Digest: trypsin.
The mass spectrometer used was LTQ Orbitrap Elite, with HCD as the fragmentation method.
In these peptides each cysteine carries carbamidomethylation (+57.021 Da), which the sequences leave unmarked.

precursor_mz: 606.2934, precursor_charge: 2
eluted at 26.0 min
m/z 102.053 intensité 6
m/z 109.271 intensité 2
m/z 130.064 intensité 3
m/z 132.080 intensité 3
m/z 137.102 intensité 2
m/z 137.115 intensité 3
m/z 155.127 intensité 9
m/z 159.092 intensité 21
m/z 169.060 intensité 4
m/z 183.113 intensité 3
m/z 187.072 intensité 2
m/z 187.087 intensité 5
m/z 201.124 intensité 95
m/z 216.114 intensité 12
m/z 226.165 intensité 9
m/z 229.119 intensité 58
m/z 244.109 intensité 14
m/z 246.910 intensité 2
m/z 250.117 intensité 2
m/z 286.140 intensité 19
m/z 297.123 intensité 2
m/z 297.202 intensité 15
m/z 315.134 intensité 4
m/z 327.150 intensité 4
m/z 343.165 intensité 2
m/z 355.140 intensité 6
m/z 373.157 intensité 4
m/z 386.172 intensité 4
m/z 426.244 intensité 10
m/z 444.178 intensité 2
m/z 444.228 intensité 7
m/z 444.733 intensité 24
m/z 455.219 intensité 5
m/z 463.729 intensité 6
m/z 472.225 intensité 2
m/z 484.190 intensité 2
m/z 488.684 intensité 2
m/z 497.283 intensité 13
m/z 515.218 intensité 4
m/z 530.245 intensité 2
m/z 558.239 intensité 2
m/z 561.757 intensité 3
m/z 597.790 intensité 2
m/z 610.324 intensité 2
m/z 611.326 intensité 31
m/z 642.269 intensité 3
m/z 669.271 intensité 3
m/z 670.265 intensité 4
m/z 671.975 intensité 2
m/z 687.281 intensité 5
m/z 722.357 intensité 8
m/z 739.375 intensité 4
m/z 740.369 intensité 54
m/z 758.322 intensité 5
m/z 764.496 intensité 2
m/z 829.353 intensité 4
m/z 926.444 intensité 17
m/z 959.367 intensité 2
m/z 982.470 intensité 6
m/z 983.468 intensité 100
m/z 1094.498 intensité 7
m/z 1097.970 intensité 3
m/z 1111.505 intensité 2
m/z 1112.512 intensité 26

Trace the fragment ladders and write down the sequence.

With m/z 606.2934 and charge 2+, the precursor has a neutral mass of 1210.572 Da.

y-ion series, C-terminus onward, starting at 19.018 (water plus a proton):
y1 155.127: +136.109 = K(+8.01)
y2 226.165: +71.038 = A
y3 297.202: +71.037 = A
y4 426.244: +129.042 = E
y5 497.283: +71.039 = A
y6 611.326: +114.043 = N
y7 740.369: +129.043 = E
y8 926.444: +186.075 = W
y9 983.468: +57.024 = G
y10 1112.512: +129.044 = E
Delta (MH+ - last y): 99.07 = V

b series, N-terminal residue first, counted from a proton (1.007):
b2 229.119: +228.112 = a gap that could be D + L/I, or E + V, or M + P
b3 286.140: +57.021 = G
b4 472.225: +186.085 = W

Record: peptide VEGWENAEAAK(+8), matched; mass 1210.571 Da, calculated.

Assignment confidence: very strong
Peak labels: 102.05 (imm. E); 137.12 (y(1)-18); 155.13 (y(1)); 159.09 (imm. W); 169.06 (int. EG-18); 187.07 (int. EG); 201.12 (a(2)); 216.11 (int. GW-28); 226.17 (y(2)); 229.12 (b(2)); 244.11 (int. GW); 286.14 (b(3)); 297.12 (int. ENA-18); 297.20 (y(3)); 315.13 (int. ENA); 343.17 (int. AEAA); 355.14 (int. EGW-18); 373.16 (int. EGW); 386.17 (int. NAEA); 426.24 (y(4)); 444.18 (int. ENAE); 444.23 (a(4)); 455.22 (y(8)-17(2+)); 463.73 (y(8)(2+)); 472.23 (b(4)); 497.28 (y(5)); 611.33 (y(6)); 722.36 (y(7)-18); 740.37 (y(7)); 926.44 (y(8)); 983.47 (y(9)); 1094.50 (y(10)-18); 1112.51 (y(10))